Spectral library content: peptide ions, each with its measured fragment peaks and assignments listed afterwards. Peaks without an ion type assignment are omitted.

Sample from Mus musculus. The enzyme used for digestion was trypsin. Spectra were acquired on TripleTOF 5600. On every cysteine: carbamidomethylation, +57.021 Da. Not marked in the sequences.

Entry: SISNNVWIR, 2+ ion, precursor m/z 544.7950
173.130 201 a2
175.118 34 y1
201.120 92 b2
288.197 95 y2
436.215 25 y7-NH3²⁺
474.281 158 y3
573.360 116 y4
598.274 19 b6-NH3
687.404 76 y5
784.425 17 y6-NH3
801.430 176 y6
888.461 999 y7
Confidence in the match: 99%

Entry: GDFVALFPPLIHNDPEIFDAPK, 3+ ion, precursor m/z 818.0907
120.079 238 imm. F
244.161 221 y2
315.206 79 y3
320.120 253 b3
433.203 68 internal-DFVA
490.229 96 b5
672.383 133 y6-H2O
673.342 41 y6-NH3
843.427 86 y15-NH3²⁺
916.464 455 y8
1145.528 127 y10
1265.544 48 y11-NH3
1282.613 149 y11
1395.664 32 y12
1508.762 49 y13
1587.827 32 y14-H2O
1702.887 999 y15
2034.038 272 y18
Confidence in the match: 99%

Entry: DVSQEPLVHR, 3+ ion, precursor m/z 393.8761
110.070 246 imm. H
175.120 149 y1
216.095 196 internal-SQ
312.173 149 y2
411.243 296 y3
503.245 149 b9²⁺
524.332 99 y4
621.385 539 y5
732.416 149 y6-H2O
733.400 199 y6-NH3
750.412 589 y6
861.441 99 y7-NH3
965.508 999 y8
Confidence in the match: 99%